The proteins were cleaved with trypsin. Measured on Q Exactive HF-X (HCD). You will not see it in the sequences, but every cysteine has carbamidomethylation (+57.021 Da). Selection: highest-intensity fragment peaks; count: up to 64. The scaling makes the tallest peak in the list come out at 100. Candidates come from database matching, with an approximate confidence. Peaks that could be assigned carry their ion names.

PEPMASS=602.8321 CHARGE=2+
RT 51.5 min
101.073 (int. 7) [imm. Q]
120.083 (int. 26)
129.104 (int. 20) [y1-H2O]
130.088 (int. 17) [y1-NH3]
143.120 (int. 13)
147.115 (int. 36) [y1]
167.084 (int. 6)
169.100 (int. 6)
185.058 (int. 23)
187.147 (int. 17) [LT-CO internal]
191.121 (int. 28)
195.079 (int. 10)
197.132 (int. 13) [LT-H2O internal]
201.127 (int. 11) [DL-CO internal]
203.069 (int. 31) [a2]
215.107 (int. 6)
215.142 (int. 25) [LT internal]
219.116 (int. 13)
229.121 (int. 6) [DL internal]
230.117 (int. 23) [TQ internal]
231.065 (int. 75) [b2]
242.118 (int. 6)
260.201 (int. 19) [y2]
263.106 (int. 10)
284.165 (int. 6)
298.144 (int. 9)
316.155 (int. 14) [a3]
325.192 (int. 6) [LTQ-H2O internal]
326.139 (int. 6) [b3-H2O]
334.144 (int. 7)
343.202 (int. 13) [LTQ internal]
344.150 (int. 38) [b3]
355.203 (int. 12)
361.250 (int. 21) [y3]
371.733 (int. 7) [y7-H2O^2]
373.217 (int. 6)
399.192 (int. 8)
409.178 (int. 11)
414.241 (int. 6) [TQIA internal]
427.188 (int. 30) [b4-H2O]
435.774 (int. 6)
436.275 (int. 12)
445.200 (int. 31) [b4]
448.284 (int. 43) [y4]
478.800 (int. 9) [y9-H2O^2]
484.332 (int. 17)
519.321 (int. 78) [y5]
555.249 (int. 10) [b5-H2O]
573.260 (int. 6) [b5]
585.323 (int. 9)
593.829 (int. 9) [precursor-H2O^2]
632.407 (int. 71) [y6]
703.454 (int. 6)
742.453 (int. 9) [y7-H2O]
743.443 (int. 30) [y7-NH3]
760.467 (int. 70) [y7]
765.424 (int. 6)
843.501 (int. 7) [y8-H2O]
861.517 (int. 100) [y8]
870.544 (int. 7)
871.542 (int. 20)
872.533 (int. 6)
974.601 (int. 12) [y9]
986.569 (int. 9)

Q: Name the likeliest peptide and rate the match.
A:
1. DDLTQIASTIK	0.99

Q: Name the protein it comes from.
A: Probable cadmium-transporting ATPase (pfeT, A0A2X0QCM4, Brochothrix thermosphacta), residues 562 to 572 (shared; other genes: 1).

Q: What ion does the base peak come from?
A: That peak, m/z 861.517, is y8: the last 8 residues (TQIASTIK), charge 1+.